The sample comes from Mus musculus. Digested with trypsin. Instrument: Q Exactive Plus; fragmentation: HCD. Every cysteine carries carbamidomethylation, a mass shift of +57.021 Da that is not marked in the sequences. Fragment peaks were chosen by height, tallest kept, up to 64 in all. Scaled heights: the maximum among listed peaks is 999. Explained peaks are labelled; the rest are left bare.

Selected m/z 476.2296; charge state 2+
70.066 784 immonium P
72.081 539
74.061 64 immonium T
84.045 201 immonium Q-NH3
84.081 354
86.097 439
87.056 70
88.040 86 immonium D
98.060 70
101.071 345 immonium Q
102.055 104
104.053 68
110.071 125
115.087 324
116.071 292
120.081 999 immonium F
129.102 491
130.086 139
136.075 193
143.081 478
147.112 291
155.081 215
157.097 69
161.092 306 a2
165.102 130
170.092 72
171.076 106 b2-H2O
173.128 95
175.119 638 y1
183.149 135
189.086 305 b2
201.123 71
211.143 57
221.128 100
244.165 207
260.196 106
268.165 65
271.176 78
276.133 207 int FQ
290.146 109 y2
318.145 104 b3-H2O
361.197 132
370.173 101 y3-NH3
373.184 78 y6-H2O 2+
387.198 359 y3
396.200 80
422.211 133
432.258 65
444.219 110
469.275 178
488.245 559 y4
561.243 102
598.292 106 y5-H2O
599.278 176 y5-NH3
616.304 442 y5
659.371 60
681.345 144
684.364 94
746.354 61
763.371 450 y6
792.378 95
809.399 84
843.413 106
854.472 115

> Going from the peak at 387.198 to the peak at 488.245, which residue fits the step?
Observed difference: 101.047. Matching residue: threonine (T). Residue mass: 101.048.

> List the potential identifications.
{"STFQTPDR": "99%"}

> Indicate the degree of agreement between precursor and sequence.
The computed m/z is 476.2302; the error is therefore -1.2 ppm.